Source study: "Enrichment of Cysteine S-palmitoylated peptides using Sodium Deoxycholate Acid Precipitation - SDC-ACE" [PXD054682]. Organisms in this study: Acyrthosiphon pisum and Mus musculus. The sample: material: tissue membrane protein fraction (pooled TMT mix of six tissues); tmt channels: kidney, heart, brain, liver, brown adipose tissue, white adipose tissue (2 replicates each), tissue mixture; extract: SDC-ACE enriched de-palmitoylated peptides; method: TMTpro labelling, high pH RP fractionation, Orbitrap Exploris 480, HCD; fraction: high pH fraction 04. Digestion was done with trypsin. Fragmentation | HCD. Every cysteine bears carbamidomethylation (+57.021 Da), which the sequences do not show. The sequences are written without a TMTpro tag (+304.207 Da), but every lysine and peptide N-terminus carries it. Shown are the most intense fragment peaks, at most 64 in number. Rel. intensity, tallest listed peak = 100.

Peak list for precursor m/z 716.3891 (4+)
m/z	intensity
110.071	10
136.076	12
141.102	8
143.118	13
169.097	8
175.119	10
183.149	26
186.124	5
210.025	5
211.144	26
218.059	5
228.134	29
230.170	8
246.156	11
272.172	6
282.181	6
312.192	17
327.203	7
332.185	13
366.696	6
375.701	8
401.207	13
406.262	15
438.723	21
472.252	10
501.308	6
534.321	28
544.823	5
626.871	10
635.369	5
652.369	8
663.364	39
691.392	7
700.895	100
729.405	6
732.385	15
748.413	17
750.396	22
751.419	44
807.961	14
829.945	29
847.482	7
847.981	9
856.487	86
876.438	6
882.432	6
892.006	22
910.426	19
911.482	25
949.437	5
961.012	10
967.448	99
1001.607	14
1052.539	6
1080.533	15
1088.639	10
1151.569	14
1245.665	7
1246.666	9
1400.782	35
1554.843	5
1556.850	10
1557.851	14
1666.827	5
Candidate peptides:
  TQESCGIAPLTPSQSPKPEAR, 0.99
Elemental formula: C110[13C]14H206N30[15N]4O40S
Monoisotopic mass: 2861.5202 Da
Share of listed intensity explained: 71%
Cleavages seen: 17 of 20
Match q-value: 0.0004
Source protein: Heat shock 70 kDa protein 12B (Hspa12b, Q9CZJ2)
Location: 32-52
Peaks accounted for: [(175.119, "y1"), (246.156, "y2"), (472.252, "y4"), (1001.607, "y6"), (501.308, "y6^2"), (1088.639, "y7"), (544.823, "y7^2"), (652.369, "y9^2"), (1400.782, "y10"), (700.895, "y10^2"), (751.419, "y11^2"), (807.961, "y12^2"), (856.487, "y13^2"), (892.006, "y14^2"), (406.262, "b1"), (534.321, "b2"), (663.364, "b3"), (750.396, "b4"), (910.426, "b5"), (967.448, "b6"), (1080.533, "b7"), (1151.569, "b8"), (847.482, "y13-H2O^2"), (847.981, "y13-NH3^2"), (732.385, "b4-H2O"), (949.437, "b6-H2O"), (635.369, "a3"), (882.432, "a5"), (1052.539, "a7"), (141.102, "internal AP-CO"), (169.097, "internal AP"), (183.149, "internal PL-CO"), (211.144, "internal PL"), (218.059, "internal CG"), (282.181, "internal IAP"), (312.192, "internal PLT")]